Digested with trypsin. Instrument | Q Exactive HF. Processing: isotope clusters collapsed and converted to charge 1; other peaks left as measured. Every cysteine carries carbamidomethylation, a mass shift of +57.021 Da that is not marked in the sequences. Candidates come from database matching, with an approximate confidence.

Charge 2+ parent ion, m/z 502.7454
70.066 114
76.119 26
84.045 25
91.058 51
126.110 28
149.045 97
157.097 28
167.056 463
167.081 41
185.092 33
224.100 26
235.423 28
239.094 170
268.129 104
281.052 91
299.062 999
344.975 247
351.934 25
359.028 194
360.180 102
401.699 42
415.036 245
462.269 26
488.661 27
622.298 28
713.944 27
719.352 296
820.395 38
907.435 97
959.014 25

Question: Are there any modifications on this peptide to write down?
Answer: The answer is no.

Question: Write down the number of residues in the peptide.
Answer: Residue count: 9.

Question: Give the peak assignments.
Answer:
ion	m/z
y6	719.352
P immonium	70.066
b3-H2O	268.129
y6^2+	360.180
y8	907.435
y7-H2O^2+	401.699
b2-H2O	167.081
y7	820.395
b2	185.092
y5	622.298
a2	157.097
y4	462.269

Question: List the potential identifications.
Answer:
1. PSTPCSTVR [firm, 99%]